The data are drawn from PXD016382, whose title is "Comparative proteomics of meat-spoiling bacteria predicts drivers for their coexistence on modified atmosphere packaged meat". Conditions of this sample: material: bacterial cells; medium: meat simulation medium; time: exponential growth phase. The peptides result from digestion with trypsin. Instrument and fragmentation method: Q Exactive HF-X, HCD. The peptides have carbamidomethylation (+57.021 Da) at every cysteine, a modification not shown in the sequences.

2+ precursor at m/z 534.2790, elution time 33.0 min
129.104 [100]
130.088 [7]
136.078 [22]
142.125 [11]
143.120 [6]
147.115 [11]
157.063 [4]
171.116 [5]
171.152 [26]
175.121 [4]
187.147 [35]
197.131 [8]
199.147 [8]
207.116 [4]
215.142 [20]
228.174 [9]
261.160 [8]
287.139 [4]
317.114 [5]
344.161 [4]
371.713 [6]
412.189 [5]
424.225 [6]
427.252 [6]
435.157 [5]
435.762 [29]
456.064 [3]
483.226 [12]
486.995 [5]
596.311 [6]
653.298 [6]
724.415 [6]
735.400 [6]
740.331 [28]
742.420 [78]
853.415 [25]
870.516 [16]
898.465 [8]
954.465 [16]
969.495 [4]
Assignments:
y1 +K 147.115
y2 +N 261.160
y3 +Y 424.225
y5 +ND 653.298
y6 +S 740.331
y7 +I 853.415
y8 +T 954.465
b2 +IT 215.142
y1-H2O 129.104
y1-NH3 130.088
b2-H2O 197.131
a2 187.147
internal SND 317.114
imm(Y) 136.078
Best hit: ITISNDYNK (very high)
Formula: C46H74N12O17; Theoretical neutral mass: 1066.5295 Da; Matched intensity: 52%; Protein's organism: Carnobacterium divergens; Precursor neutral mass: 1066.543 Da